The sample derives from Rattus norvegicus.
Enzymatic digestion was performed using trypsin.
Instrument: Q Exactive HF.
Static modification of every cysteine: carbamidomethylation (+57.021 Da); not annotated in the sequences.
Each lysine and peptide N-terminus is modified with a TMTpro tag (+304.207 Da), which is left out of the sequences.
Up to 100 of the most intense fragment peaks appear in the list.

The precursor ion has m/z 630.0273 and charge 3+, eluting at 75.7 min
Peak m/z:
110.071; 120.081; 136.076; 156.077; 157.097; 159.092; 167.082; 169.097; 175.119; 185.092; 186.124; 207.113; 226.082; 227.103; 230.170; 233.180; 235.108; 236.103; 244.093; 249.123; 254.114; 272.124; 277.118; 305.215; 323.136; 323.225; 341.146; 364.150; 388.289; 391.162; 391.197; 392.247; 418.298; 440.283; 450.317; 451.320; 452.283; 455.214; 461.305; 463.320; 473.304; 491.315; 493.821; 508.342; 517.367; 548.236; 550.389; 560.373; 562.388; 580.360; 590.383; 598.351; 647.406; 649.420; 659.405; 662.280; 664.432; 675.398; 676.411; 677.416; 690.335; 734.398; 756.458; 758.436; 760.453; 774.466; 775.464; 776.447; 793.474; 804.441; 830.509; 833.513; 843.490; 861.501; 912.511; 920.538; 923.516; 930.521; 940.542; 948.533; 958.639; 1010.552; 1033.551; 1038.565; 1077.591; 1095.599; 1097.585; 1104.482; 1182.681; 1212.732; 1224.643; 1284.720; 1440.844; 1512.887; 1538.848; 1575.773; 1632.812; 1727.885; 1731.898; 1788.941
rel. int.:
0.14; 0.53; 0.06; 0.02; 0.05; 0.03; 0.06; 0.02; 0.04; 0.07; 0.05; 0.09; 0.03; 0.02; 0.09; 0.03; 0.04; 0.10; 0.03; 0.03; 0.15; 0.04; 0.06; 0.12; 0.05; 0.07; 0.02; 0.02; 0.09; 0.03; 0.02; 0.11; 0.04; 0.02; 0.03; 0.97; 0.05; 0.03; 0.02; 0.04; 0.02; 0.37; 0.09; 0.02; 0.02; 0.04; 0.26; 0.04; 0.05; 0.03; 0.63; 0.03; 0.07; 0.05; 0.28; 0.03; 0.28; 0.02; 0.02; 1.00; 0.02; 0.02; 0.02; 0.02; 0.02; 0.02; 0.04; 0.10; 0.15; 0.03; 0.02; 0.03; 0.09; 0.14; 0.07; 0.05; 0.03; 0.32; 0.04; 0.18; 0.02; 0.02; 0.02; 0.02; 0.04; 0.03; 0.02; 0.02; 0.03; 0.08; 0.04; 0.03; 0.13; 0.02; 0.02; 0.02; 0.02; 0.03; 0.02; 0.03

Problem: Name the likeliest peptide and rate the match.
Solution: SVVSPSSFENVK 0.99

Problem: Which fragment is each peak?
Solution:
immonium F	120.081
int SP-CO	157.097
int SP-H2O	167.082
int SP	185.092
int SF-CO	207.113
int EN-H2O	226.082
int SF	235.108
int EN	244.093
int FE-CO	249.123
int SPS-H2O	254.114
int SPS	272.124
int FE	277.118
cleaved tag	305.215
int SFE	364.150
int FEN	391.162
b1	392.247
y1	451.320
a2	463.320
b2-H2O	473.304
b2	491.315
int PSSFE	548.236
y2	550.389
a3	562.388
b3	590.383
y3-NH3	647.406
a4	649.420
b4-H2O	659.405
int PSSFEN	662.280
y3	664.432
b4	677.416
b5-H2O	756.458
b5	774.466
y4-H2O	775.464
y4-NH3	776.447
y4	793.474
b6-H2O	843.490
b6	861.501
a7	920.538
y5-NH3	923.516
b7-H2O	930.521
y5	940.542
b7	948.533
y6-NH3	1010.552
b8-H2O	1077.591
b8	1095.599
y7-NH3	1097.585
b9	1224.643

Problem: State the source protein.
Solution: Cell division control protein 42 homolog (Cdc42, Q8CFN2), residues 83 to 94.